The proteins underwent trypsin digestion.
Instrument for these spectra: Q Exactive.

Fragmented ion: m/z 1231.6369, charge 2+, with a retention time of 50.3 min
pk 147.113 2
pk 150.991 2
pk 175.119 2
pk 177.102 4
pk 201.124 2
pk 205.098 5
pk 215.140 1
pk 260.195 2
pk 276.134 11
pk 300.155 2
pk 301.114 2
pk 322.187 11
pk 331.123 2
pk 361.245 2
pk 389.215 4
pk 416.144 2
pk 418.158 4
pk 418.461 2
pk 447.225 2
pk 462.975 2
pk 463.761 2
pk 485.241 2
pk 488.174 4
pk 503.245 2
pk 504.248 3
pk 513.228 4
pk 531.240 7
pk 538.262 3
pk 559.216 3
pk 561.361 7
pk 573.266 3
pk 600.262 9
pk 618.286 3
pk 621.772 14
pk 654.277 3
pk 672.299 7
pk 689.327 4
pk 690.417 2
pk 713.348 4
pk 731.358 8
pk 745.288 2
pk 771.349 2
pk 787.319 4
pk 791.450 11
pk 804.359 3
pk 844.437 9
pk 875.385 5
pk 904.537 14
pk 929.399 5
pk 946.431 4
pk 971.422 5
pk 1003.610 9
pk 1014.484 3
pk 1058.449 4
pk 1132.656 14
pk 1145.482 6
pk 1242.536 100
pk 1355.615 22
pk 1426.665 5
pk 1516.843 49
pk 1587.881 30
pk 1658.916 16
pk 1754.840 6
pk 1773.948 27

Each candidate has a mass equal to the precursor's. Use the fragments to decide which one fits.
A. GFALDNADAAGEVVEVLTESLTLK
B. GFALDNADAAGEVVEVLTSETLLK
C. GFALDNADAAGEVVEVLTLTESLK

A

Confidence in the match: firm, 99%
Explained peaks: 147.113 is y1, 177.102 is a2, 201.124 is int SL, 205.098 is b2, 215.140 is int LT, 260.195 is y2, 276.134 is b3, 300.155 is int ALD, 301.114 is int DNA, 361.245 is y3, 389.215 is b4, 416.144 is int DNAD, 447.225 is int FALD, 504.248 is b5, 561.361 is y5, 618.286 is b6, 672.299 is b7-NH3, 689.327 is b7, 690.417 is y6, 787.319 is b8-NH3, 791.450 is y7, 804.359 is b8, 875.385 is b9, 904.537 is y8, 929.399 is b10-NH3, 946.431 is b10, 1003.610 is y9, 1132.656 is y10, 1516.843 is y14, 1587.881 is y15, 1658.916 is y16, 1754.840 is b18-H2O, 1773.948 is y17